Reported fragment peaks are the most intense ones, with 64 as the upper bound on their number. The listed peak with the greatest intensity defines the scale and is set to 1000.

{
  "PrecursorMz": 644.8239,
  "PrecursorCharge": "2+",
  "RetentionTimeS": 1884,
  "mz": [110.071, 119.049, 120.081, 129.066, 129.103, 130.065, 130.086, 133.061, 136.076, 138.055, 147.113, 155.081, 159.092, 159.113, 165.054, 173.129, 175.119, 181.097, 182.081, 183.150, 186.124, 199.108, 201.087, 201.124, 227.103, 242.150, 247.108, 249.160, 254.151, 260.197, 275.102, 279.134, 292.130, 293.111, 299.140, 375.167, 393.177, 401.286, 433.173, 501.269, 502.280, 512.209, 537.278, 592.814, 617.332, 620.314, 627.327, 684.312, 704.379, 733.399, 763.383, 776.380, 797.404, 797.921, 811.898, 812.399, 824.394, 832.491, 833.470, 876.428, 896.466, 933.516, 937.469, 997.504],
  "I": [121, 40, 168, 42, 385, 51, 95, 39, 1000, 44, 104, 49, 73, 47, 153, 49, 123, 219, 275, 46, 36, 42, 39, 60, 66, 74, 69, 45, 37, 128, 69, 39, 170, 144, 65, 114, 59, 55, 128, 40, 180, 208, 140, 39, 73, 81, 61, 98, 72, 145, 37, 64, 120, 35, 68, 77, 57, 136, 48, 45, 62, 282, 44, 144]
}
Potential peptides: {"YQTVIM(ox)GASFR": "99%"}
Theoretical neutral mass: 1287.6282 Da
Matched intensity: 40%
Backbone bonds with an ion: 6 of 10
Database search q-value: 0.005
Measured neutral mass: 1287.633 Da
Order not shown by the fragments: Y1-Q2, G7-F10
Peaks accounted for:
imm. Y 136.076
y9-CH4SO 933.516
b2 292.130
imm. F 120.081
y7-CH4SO 733.399
y9 997.504
y5 537.278
y1 175.119
y7 797.404
b3-H2O 375.167
y6 684.312
y6-CH4SO 620.314
b2-NH3 275.102
y8 896.466
b3 393.177

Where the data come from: Cleaved with trypsin. The instrument was Q Exactive, and the fragmentation method was HCD.